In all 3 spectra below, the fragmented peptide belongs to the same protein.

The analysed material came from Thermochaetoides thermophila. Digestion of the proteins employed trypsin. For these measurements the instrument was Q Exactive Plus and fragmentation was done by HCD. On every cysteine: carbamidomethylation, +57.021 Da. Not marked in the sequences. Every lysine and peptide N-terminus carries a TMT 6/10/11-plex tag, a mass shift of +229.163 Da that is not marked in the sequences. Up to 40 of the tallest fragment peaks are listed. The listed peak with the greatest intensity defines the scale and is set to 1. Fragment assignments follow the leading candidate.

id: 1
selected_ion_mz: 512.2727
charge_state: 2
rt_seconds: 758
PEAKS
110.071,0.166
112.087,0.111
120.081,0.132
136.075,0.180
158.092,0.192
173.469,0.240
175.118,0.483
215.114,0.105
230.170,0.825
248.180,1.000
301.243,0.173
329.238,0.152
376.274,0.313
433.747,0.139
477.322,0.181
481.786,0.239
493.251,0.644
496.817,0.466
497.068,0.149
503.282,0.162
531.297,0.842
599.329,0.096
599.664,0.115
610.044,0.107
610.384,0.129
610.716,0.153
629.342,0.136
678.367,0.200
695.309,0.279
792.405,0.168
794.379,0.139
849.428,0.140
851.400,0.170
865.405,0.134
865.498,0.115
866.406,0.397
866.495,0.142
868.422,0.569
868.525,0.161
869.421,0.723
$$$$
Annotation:
175.118	y1 +R
493.251	y4 +FNG
695.309	y6 +SD
329.238	b1 +V
531.297	b3 +SD
678.367	b4 +F
792.405	b5 +N
849.428	b6 +G
158.092	y1-NH3
215.114	y2-NH3
301.243	a1
112.087	R-NH3 immonium
120.081	F immonium
230.170	cleaved tag
Rank 1: VSDFNGR - confident, 98%

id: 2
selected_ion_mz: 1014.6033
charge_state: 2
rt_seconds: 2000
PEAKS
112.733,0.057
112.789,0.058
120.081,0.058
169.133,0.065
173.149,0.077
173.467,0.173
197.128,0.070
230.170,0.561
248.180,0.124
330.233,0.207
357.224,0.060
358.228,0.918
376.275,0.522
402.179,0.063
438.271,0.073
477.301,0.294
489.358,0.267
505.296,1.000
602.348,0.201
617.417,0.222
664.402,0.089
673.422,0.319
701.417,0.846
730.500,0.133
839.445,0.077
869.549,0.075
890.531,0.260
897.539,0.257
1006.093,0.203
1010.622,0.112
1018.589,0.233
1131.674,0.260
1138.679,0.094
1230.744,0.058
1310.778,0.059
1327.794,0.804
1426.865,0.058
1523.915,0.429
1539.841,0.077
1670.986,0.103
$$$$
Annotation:
376.275	y1 +K
489.358	y2 +I
617.417	y3 +Q
730.500	y4 +L
890.531	y5 +C
1018.589	y6 +Q
1131.674	y7 +L
1230.744	y8 +V
1327.794	y9 +P
664.402	y9++
1426.865	y10 +V
1523.915	y11 +P
1670.986	y12 +F
358.228	b1 +Q
505.296	b2 +F
602.348	b3 +P
701.417	b4 +V
897.539	b6 +PV
1010.622	b7 +L
1138.679	b8 +Q
1539.841	b11 +CLQ
1310.778	y9-NH3
330.233	a1
477.301	a2
673.422	a4
1006.093	precursor-NH3++
169.133	int(PV-CO)
197.128	int(PV)
402.179	int(LQC)
438.271	int(PVLQ)
120.081	F immonium
230.170	cleaved tag
Rank 1: QFPVPVLQCLQIK - confident, 99%

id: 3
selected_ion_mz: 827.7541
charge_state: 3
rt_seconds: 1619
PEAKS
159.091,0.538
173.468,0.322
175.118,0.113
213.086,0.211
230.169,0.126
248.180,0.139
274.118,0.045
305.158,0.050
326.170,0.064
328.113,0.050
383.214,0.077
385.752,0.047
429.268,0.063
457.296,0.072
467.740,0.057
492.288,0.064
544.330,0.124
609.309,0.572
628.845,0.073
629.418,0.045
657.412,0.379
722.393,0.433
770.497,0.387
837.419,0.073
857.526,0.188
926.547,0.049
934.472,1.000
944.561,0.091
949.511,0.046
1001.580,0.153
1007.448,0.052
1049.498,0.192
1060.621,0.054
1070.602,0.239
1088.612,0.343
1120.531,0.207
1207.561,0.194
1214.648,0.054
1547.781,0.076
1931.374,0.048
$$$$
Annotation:
175.118	y1 +R
383.214	y3 +AH
609.309	y5 +PE
305.158	y5++
722.393	y6 +I
837.419	y7 +D
934.472	y8 +P
467.740	y8++
1049.498	y9 +D
1120.531	y10 +A
1207.561	y11 +S
457.296	b2 +NL
544.330	b3 +S
657.412	b4 +L
770.497	b5 +L
857.526	b6 +S
944.561	b7 +S
1001.580	b8 +G
1088.612	b9 +S
1547.781	b13
926.547	b7-H2O
1070.602	b9-H2O
629.418	a4
1060.621	a9
213.086	int(DP)
274.118	int(SW)
326.170	int(PDI)
328.113	int(DPD)
159.091	W immonium
230.169	cleaved tag
Rank 1: NLSLLSSGSWSADPDIPEAHR - confident, 99%

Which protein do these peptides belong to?
Replication protein A subunit (CTHT_0051760, G0SDH1, Chaetomium thermophilum).

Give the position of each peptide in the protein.
QFPVPVLQCLQIK (24-36), VSDFNGR (383-389), NLSLLSSGSWSADPDIPEAHR (390-410).

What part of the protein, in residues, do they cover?
41 of its 617 residues (7%).